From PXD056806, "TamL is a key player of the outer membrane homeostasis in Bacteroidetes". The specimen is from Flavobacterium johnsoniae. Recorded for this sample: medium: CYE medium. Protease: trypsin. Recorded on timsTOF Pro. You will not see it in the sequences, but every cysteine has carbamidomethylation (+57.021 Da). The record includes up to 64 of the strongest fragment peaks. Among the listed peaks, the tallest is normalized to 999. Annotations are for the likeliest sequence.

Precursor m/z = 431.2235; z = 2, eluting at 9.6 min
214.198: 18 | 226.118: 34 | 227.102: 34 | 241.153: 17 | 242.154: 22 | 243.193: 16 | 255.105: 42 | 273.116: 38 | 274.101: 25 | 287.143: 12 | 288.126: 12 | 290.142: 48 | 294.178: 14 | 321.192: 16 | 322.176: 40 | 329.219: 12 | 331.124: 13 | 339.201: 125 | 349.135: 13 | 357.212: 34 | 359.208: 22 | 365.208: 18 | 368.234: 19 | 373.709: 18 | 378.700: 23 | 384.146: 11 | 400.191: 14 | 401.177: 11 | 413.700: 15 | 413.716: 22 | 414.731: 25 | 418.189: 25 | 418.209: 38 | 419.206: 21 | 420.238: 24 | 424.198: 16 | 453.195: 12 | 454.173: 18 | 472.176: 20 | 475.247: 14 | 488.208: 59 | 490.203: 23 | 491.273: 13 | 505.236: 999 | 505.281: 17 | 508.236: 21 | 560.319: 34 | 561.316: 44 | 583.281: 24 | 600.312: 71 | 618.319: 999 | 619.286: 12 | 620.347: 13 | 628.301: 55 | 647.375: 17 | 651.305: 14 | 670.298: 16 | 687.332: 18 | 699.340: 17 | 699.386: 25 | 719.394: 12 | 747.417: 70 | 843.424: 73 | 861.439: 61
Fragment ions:
ion	m/z
y2	290.142
y3	418.209
y4	505.236
y5	618.319
y6++	373.709
b3	357.212
b6	687.332
y2-NH3	273.116
y3-H2O	400.191
y3-NH3	401.177
y4-NH3	488.208
y5-H2O	600.312
b2-H2O	226.118
b2-NH3	227.102
b3-H2O	339.201
b6-NH3	670.298
a3	329.219
precursor	861.439
internal SQD	331.124
Putative peptide: DKLSQDR
Confidence: 0.99
Precursor error: -3.2 ppm; Share of listed intensity explained: 72%; Bonds covered: 6 of 6; Observed mass: 860.432 Da